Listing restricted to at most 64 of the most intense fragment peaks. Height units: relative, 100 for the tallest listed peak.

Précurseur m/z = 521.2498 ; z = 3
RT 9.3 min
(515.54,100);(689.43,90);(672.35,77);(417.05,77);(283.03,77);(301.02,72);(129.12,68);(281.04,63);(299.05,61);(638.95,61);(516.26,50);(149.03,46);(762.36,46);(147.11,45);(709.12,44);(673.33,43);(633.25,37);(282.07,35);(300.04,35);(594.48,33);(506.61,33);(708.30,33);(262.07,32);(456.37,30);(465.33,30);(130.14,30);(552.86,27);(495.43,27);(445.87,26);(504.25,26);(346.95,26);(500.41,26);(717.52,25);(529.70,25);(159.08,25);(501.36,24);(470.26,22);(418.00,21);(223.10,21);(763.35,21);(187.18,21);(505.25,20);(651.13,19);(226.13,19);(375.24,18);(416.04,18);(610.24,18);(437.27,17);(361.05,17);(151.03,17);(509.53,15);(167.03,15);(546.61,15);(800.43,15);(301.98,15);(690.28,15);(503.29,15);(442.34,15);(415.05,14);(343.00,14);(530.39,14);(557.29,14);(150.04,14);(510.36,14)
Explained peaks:
147.11: y_1
262.07: y_2
375.24: y_3
504.25: y_4
633.25: y_5
762.36: y_6
445.87: y_7++
503.29: y_8++
546.61: y_9++
470.26: b_4
557.29: b_5
672.35: b_6
800.43: b_7
465.33: b_8++
529.70: b_9++
594.48: b_10++
651.13: b_11++
708.30: b_12++
226.13: a_2
129.12: a_1 or y_1-H2O
515.54: precursor-H2O+++
673.33: b_6 isotope
763.35: y_6 isotope
Candidate: RPSESDKEEELDK [0.99]
Mods: none | Molecular formula: C63H104N18O28 | Calculated mass: 1560.7267 Da | Precursor error: +0.5 ppm | Intensity explained: 38% | Bonds covered: 9 of 12 | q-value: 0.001 | Measured neutral mass: 1560.728 Da | Order taken from the database: R1-E4

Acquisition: Organism of origin: Mus musculus. Sample conditions: strain: C57BL/6J; material: sciatic nerve myelin fraction (pooled nerves); extract: myelin isolated by sucrose gradient ultracentrifugation. Proteolysis was carried out with trypsin. Acquisition details: instrument Orbitrap Fusion Lumos, fragmentation HCD. The fragment scans are low resolution (about ±0.5 m/z).